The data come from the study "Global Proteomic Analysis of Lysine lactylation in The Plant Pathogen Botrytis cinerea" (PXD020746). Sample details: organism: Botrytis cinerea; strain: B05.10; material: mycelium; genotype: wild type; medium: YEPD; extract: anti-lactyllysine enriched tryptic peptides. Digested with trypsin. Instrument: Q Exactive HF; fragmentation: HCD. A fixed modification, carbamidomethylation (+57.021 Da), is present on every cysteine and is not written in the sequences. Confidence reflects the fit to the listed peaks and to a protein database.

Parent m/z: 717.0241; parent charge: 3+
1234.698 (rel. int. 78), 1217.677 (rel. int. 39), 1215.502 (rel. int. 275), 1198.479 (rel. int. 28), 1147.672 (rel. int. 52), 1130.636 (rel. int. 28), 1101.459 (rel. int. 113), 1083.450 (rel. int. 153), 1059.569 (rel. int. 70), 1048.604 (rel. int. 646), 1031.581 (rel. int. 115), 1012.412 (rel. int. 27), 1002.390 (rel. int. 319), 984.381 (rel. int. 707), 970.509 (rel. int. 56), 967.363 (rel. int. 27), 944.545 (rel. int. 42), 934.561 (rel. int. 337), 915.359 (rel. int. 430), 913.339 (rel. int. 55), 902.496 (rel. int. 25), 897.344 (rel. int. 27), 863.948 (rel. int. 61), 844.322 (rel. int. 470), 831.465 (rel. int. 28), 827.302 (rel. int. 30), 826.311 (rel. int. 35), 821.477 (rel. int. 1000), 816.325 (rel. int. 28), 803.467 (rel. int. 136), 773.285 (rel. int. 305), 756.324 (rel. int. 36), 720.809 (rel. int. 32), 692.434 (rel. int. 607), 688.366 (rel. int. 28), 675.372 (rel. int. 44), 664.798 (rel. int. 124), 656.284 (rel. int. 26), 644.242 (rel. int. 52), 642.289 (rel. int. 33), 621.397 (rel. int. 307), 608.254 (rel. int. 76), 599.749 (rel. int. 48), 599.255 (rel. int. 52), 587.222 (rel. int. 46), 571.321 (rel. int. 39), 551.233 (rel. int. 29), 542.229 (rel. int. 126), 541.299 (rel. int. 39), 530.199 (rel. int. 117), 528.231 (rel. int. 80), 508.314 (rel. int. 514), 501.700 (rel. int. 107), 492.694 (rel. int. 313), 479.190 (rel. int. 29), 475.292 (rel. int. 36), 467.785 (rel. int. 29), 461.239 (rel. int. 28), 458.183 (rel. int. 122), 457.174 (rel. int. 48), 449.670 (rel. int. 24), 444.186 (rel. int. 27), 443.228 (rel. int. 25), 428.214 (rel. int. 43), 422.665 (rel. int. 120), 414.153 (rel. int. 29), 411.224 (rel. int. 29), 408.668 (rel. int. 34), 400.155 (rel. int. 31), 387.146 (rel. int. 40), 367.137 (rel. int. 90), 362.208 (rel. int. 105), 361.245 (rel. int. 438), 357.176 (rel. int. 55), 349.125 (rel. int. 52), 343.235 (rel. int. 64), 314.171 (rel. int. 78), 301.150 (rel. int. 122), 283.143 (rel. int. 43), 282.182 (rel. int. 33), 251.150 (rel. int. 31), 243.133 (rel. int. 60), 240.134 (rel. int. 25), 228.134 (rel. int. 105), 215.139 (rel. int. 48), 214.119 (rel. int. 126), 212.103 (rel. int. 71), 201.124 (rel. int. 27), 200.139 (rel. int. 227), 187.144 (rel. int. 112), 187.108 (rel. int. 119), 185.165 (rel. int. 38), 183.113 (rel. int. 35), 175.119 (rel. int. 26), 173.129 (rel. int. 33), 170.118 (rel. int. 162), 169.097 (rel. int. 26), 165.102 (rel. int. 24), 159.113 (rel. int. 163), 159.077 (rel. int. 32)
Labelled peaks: y2 +K[+86.0368]K 361.25 | y3 +F 508.31 | y4 +L 621.40 | y5 +A 692.43 | y6 +E 821.48 | y7 +I 934.56 | y7^2 467.79 | y8 +N 1048.60 | y9 +V 1147.67 | y10 +S 1234.70 | b3 +NDH 367.14 | b4 +Y 530.20 | b5 +G 587.22 | b6 +G 644.24 | b7 +E 773.29 | b7^2 387.15 | b8 +A 844.32 | b8^2 422.67 | b9 +A 915.36 | b9^2 458.18 | b10 +S 1002.39 | b10^2 501.70 | b11 +V 1101.46 | b11^2 551.23 | b12 +N 1215.50 | b12^2 608.25 | b13^2 +I 664.80 | y2-H2O 343.24 | y6-H2O 803.47 | y8-NH3 1031.58 | y9-NH3 1130.64 | y10-NH3 1217.68 | b3-H2O 349.13 | b8-H2O 826.31 | b8-NH3 827.30 | b8-NH3^2 414.15 | b9-H2O 897.34 | b9-NH3^2 449.67 | b10-H2O 984.38 | b10-H2O^2 492.69 | b11-H2O 1083.45 | b11-H2O^2 542.23 | b12-NH3 1198.48 | b12-H2O^2 599.26 | b13-NH3^2 656.28 | b14-NH3^2 720.81 | b15-NH3^2 756.32 | a8 816.33 | int AS 159.08 | int SV-CO 159.11 | int SV-H2O 169.10 | int SV 187.11 | int NI-CO 200.14 | int VN 214.12 | int IE-CO 215.14 | int NI 228.13 | int IE 243.13 | int SVN 301.15 | int IEA 314.17 | int NIE 357.18 | int FK[+86.0368] 362.21 | int NIEA 428.21 | int EALF 461.24 | int LFK[+86.0368] 475.29
ID: NDHYGGEAASVNIEALFK[+86.0368]K
Reliability: 90%
Mods: hydroxyisobutyrylation on K18
Elemental formula: C95H145N25O32
Monoisotopic mass: 2148.0487 Da